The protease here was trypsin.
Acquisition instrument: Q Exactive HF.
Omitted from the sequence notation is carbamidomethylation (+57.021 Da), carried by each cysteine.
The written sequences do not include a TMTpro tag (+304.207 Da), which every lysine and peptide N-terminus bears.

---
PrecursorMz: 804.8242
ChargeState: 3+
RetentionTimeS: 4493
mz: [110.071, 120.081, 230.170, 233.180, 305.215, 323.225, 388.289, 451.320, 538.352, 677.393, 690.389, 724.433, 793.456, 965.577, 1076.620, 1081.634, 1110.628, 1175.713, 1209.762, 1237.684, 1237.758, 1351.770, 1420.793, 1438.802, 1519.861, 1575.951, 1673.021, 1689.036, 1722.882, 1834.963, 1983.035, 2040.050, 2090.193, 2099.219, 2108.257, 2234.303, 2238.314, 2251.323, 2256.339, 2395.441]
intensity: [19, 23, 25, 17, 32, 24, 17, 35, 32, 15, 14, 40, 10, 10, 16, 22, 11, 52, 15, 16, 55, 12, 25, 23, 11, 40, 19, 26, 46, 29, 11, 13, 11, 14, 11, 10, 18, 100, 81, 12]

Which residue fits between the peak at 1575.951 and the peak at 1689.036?
The spacing of 113.085 matches leucine or isoleucine (L/I), whose residue mass is 113.084.

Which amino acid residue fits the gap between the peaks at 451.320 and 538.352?
Measured gap 87.032 versus residue mass 87.032: a match to serine (S).

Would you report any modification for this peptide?
No.

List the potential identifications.
PFQQKPLQLWSK, probability 99%

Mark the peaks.
b5 1237.76; y7 1175.71; y3 724.43; b8 1575.95; y1 451.32; y2 538.35; cleaved tag 305.22; b9 1689.04; imm F 120.08; b3 677.39; a5 1209.76; y5 965.58

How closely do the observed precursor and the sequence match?
The error is -0.1 ppm relative to the theoretical m/z of 804.8243.